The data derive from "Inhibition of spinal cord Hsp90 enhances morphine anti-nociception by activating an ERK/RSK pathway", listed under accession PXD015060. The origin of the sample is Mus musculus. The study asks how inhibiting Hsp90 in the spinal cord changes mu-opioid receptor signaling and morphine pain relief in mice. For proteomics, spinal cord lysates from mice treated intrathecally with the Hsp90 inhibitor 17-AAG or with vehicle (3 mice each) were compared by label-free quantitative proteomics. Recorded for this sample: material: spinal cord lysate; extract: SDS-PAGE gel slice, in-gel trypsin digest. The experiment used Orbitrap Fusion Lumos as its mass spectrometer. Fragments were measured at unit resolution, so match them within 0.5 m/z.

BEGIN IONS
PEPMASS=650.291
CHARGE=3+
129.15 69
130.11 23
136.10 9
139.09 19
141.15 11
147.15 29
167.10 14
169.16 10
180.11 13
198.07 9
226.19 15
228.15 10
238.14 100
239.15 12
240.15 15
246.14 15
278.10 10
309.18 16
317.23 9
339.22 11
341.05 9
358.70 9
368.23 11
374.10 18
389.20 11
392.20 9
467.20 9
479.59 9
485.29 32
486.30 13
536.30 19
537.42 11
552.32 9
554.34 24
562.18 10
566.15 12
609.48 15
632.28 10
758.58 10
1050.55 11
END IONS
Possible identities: {"S[Phospho]PAAVKS[Phospho]PAEAKS[Phospho]PAAVK": "99%"}
Modified residues: phosphorylation on S1, phosphorylation on S7 and phosphorylation on S13
Molecular formula: C75H132N21O33P3
Calculated mass: 1947.8509 Da
Share of listed intensity explained: 60%
Precursor neutral mass: 1947.851 Da
Matched peaks: {"129.15": "y1-H2O+", "147.15": "y1+", "167.10": "b2-H3PO4+", "228.15": "y2-H2O+", "238.14": "b3-H3PO4+", "246.14": "y2+", "309.18": "b4-H3PO4+", "317.23": "y3+", "389.20": "b4-H2O+", "467.20": "y5-H2O+", "485.29": "y5+", "486.30": "y5+ 13C", "536.30": "b6-H3PO4+ or b11-H3PO4++", "554.34": "y6-H3PO4+", "609.48": "y12-H3PO4++", "758.58": "y15-H3PO4++", "1050.55": "y11-H3PO4+"}